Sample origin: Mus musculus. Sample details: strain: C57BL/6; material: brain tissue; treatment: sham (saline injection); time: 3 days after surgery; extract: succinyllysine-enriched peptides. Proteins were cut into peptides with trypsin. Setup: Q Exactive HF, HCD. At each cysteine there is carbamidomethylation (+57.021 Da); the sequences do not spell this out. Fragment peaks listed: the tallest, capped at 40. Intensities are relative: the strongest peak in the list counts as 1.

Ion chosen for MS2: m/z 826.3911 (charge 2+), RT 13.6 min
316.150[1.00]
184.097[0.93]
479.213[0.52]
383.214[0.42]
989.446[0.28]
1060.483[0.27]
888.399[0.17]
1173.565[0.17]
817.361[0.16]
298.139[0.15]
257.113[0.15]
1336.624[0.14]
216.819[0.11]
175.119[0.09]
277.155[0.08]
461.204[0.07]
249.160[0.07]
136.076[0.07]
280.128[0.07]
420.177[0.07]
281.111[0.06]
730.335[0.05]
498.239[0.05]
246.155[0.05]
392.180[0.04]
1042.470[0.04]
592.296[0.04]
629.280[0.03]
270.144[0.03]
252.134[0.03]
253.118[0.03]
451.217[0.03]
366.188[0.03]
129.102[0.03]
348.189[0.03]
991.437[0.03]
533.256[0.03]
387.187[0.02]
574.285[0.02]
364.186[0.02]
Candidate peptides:
1. SK[+100.0160]YLATASTMDHAR [secure]
Molecular formula: C69H110N20O25S
Matched intensity: 72%
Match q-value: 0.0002
Protein's organism: Mus musculus
Residues the ladder does not order: S1-K2
Fragment assignments:
- imm. Y, 136.076
- y1, 175.119
- y2, 246.155
- YL-CO internal, 249.160
- YL internal, 277.155
- b2-H2O, 298.139
- b2, 316.150
- YLA internal, 348.189
- K[+100.0160]Y-CO internal, 364.186
- y3-NH3, 366.188
- y3, 383.214
- K[+100.0160]Y internal, 392.180
- a3, 451.217
- b3-H2O, 461.204
- b3, 479.213
- y4, 498.239
- b4-H2O, 574.285
- b4, 592.296
- y5, 629.280
- y6, 730.335
- y7, 817.361
- y8, 888.399
- y9, 989.446
- y10-H2O, 1042.470
- y10, 1060.483
- y11, 1173.565
- y12, 1336.624